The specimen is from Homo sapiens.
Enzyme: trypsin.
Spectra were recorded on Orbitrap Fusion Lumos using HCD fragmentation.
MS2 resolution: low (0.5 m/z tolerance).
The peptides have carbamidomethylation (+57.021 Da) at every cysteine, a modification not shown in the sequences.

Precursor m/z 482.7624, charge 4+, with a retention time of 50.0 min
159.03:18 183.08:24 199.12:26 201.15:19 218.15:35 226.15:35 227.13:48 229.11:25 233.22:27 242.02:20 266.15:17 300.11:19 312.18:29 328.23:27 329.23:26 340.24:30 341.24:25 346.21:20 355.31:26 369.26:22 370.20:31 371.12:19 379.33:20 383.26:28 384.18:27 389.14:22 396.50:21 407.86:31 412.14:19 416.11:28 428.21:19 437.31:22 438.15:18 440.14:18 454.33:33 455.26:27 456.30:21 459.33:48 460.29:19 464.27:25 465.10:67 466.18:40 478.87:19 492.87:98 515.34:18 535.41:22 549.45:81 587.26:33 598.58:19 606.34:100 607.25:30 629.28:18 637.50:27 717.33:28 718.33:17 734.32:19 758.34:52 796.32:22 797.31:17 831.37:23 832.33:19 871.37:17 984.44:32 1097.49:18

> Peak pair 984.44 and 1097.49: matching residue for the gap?
The interval measures 113.05 and matches leucine or isoleucine (L/I), residue mass 113.08.

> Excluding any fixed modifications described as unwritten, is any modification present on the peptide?
No, there is none to report.

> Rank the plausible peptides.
{"HKYTIDPELPQFIQAK": "almost certain, 99%"}

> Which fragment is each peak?
218.15 y2, 346.21 y3, 459.33 y4, 606.34 y5, 734.32 y6, 831.37 y7, 266.15 b2, 758.34 b6, 428.21 b7^2+, 984.44 b8, 492.87 b8^2+, 1097.49 b9, 549.45 b9^2+, 201.15 y2-17, 717.33 y6-17, 412.14 b3-17, 460.29 y4 13C, 607.25 y5 13C

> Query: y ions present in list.
y2, y3, y4, y5, y6 and y7.

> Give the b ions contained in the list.
b2, b6, b7, b8 and b9.